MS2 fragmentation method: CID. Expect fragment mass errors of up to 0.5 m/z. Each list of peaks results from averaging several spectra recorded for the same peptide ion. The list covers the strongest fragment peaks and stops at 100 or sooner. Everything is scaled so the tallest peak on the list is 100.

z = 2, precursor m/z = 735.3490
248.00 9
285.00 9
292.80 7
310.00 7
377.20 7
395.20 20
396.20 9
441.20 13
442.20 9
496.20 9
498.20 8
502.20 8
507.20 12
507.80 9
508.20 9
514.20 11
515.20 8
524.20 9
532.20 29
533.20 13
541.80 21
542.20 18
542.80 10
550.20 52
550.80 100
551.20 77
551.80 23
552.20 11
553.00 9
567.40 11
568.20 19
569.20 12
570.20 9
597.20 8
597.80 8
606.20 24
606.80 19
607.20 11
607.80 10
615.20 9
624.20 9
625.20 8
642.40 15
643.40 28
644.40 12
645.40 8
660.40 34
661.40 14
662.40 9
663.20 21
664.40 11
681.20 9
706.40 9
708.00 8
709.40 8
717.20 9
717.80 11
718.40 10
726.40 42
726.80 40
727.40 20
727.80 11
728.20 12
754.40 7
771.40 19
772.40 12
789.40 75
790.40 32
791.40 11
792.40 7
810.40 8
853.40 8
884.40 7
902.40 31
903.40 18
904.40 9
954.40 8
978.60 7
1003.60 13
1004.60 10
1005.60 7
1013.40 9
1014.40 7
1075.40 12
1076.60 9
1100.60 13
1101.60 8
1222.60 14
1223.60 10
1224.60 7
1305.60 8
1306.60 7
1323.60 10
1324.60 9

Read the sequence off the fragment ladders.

Precursor at m/z 735.3490 and 2+, hence neutral mass 1468.683 Da.

Start at 19.018 (water plus a proton) and follow the y series from the C-terminus:
y2 248.00: +228.98 = a mass that would fit D + N, or K/Q + T
y3 395.20: +147.20 = F
y4 532.20: +137.00 = H
y5 660.40: +128.20 = K/Q
y6 789.40: +129.00 = E
y7 902.40: +113.00 = L/I
y8 1003.60: +101.20 = T
y9 1100.60: +97.00 = P
Last y ion to MH+: 369.09 = a stretch that the mass alone does not identify

Beginning at a proton (1.007), read the b ions from the N-terminus:
b? 568.20: +567.19 = a stretch that the mass alone does not identify
b? 681.20: +113.00 = L/I
b? 810.40: +129.20 = E
b? 1075.40: +265.00 = a mass that would fit H + K/Q
b? 1222.60: +147.20 = F
b? 1323.60: +101.00 = T
Step from the final b ion to the whole peptide (MH+ - H2O): 128.08 = K/Q

Reading, N- to C-terminus: [gap 369.09]PTLE(K/Q)HFT(K/Q) (unresolved stretches are given as masses). L = Leu or Ile.

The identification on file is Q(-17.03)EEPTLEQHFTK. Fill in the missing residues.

Q(-17.03)EE accounts for the 369.09 gap (calc. 369.117).
The whole peptide comes to 1468.683 Da, against 1468.683 measured.

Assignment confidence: firm
Interpreted peaks: {"550.80": "y9^2+", "789.40": "y6", "550.20": "b5-H2O", "726.40": "precursor-H2O^2+", "660.40": "y5", "790.40": "y6 M+1", "902.40": "y7", "532.20": "y4", "663.20": "b6-H2O", "395.20": "y3", "771.40": "y6-H2O", "568.20": "b5", "903.40": "y7 M+1", "661.40": "y5 M+1", "1222.60": "b10", "1003.60": "y8", "1100.60": "y9", "533.20": "y4 M+1", "772.40": "y6-H2O M+1", "1075.40": "b9", "1323.60": "b11", "1004.60": "y8 M+1", "1223.60": "b10 M+1", "681.20": "b6", "1076.60": "b9 M+1", "1324.60": "b11 M+1", "248.00": "y2", "810.40": "b7", "1101.60": "y9 M+1", "502.20": "y8^2+", "1305.60": "b11-H2O", "377.20": "y3-H2O", "884.40": "y7-H2O"}